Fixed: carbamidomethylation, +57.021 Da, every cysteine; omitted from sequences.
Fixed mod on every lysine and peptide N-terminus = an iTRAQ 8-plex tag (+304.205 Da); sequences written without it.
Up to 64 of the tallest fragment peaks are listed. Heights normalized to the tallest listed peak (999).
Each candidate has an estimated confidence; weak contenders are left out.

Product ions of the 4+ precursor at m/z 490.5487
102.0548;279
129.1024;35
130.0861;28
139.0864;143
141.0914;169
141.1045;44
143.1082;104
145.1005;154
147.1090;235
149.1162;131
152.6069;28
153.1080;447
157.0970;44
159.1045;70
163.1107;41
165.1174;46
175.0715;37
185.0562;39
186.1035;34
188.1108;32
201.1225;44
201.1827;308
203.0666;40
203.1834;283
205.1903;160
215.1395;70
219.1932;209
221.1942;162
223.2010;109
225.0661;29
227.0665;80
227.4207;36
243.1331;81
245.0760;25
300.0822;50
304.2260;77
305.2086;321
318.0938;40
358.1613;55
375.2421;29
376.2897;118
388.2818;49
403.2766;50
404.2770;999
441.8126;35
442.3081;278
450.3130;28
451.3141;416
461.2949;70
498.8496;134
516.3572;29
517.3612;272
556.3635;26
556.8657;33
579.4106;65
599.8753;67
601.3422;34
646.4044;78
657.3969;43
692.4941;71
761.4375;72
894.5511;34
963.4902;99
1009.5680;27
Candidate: VLEDSDLKK
Confidence: firm
Other contenders: none
Formula: C66[13C]21H151N20[15N]3O26
Monoisotopic mass: 1958.1816 Da
Share of listed intensity explained: 42%
Source protein: Endoplasmic reticulum chaperone BIP (HSPA5, A0A8C2RB60)
Position in protein: 426-434
Precursor neutral mass: 1958.166 Da
Order not fixed by the main ion series: none
Marked peaks:
404.2770 b1
451.3141 y1
305.2086 whole tag
102.0548 imm(E)
442.3081 y2²⁺
517.3612 b2
498.8496 y3²⁺
963.4902 b6
646.4044 b3
761.4375 b4
599.8753 y5²⁺
657.3969 y6²⁺
556.8657 y4²⁺+i
556.3635 y4²⁺

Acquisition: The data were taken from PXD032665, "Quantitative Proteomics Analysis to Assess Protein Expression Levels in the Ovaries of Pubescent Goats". organism=Capra hircus. Sample details: strain: Anhui white goat; material: ovary; itraq mix: prepubertal and pubertal ovaries. Digestion: trypsin. Acquisition was done on Q Exactive HF.